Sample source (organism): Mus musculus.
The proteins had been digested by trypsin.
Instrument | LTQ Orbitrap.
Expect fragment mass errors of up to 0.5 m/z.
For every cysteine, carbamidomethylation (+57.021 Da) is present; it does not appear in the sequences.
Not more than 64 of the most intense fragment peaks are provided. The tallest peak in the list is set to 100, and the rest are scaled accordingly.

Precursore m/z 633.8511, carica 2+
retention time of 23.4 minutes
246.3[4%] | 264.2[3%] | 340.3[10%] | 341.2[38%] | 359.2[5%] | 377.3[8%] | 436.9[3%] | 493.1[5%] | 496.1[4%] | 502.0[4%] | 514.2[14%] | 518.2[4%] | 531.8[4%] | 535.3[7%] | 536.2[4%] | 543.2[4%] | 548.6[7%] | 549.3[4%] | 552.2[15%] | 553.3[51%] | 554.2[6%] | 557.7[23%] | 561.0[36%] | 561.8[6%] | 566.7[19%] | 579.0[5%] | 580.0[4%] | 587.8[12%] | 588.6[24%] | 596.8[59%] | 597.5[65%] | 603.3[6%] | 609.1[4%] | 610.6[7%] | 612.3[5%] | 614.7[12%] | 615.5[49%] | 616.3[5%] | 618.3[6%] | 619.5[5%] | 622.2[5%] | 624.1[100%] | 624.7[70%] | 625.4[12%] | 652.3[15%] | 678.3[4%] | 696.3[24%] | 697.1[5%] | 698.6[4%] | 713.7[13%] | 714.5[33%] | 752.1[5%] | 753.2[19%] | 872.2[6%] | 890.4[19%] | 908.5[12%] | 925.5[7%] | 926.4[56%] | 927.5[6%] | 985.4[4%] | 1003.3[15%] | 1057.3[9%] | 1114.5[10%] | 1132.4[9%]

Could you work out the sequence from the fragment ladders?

Neutral precursor mass: 1265.688 Da, from m/z 633.8511 at charge 2+.

y ladder as read from the C-terminus, with water plus a proton (19.018) as the base:
y? 341.2: +322.2 = a gap that this step does not resolve
y? 553.3: +212.1 = a gap, perhaps D + P, or L/I + V
y? 652.3: +99.0 = V
y? 753.2: +100.9 = T
y? 890.4: +137.2 = H
y? 1003.3: +112.9 = L/I
y? 1132.4: +129.1 = E
Step from the final y ion to the whole peptide (MH+): 134.3 = a gap that this step does not resolve

The b series is read from the N-terminus and starts from a proton (1.007):
b? 264.2: +263.2 = a gap that this step does not resolve
b? 514.2: +250.0 = a gap, perhaps H + L/I, or S + Y
b? 714.5: +200.3 = a gap, perhaps A + E, or L/I + S, or T + V
b? 926.4: +211.9 = a gap, perhaps D + P, or L/I + V
b? 1057.3: +130.9 = M
b? 1114.5: +57.2 = G
Difference between MH+ less water and the last b ion: 134.2 = a gap that this step does not resolve

From these steps alone: [134.3 Da]ELHTV[211.9 Da]MG[134.2 Da]. L stands for leucine or isoleucine, which have the same mass.

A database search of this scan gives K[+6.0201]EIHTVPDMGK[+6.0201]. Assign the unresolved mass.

The gap of 134.3 is K[+6.0201], calculated 134.115.
The gap of 211.9 is PD, calculated 212.080.
The gap of 134.2 is K[+6.0201], calculated 134.115.
The whole peptide comes to 1265.684 Da, against 1265.688 measured.

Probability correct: 99%
Annotation: 341.2: y3, 553.3: y5, 652.3: y6, 753.2: y7, 890.4: y8, 1003.3: y9, 1132.4: y10, 566.7: y10++, 264.2: b2, 514.2: b4, 714.5: b6, 926.4: b8, 1057.3: b9, 1114.5: b10, 535.3: y5-H2O, 985.4: y9-H2O, 359.2: b3-H2O, 696.3: b6-H2O, 908.5: b8-H2O, 557.7: b10++ or y10-H2O++, 624.7: parent-H2O++, 554.2: y5 iso1, 697.1: b6-H2O iso1, 927.5: b8 iso1